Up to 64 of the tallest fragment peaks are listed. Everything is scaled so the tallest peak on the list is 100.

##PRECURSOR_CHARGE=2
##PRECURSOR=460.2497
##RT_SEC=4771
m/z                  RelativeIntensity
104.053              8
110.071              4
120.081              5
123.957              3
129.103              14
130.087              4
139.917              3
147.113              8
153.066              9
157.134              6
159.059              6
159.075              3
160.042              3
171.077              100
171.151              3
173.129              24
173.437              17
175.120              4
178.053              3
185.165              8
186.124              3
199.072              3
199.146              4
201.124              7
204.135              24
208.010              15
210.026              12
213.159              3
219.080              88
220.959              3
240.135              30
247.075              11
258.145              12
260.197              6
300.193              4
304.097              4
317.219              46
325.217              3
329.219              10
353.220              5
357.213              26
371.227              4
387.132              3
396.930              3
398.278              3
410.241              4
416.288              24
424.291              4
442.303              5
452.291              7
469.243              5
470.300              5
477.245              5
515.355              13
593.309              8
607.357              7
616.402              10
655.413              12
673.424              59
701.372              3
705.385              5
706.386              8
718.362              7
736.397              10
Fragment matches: M immonium at 104.053, y1-H2O+ at 129.103, y1-NH3+ at 130.087, y1+ at 147.113, int. GT at 159.075, int. VV-CO at 171.151, int. TV-CO at 173.129, int. VL-CO at 185.165, y2-H2O+ at 186.124, int. VV at 199.146, int. TV at 201.124, y2+ at 204.135, int. VL at 213.159, a2+ at 219.080, int. GTV-H2O at 240.135, b2+ at 247.075, int. GTV at 258.145, y3-NH3+ at 300.193, b3+ at 304.097, y3+ at 317.219, int. GTVV at 357.213, b4-H2O+ at 387.132, y4-H2O+ at 398.278, y4+ at 416.288, y5+ at 515.355, y6+ at 616.402, y7-H2O+ at 655.413, y7+ at 673.424
Assignment: DMGTVVLGK [99%]
Modified residues: none
Molecular formula: C39H70N10O13S
Calculated mass: 918.4845 Da
Mass error: +0.4 ppm
Intensity explained: 60%
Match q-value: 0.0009
Residues the ladder does not order: D1-M2

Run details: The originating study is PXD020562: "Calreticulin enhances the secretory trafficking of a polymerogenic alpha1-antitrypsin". Derived from Homo sapiens. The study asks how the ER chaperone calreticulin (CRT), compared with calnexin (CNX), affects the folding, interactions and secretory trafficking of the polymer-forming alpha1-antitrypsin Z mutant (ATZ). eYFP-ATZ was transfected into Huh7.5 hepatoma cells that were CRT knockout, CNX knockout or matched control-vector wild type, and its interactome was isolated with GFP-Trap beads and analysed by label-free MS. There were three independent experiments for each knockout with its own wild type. Peptides were produced with trypsin as the protease. Fragmentation method: HCD.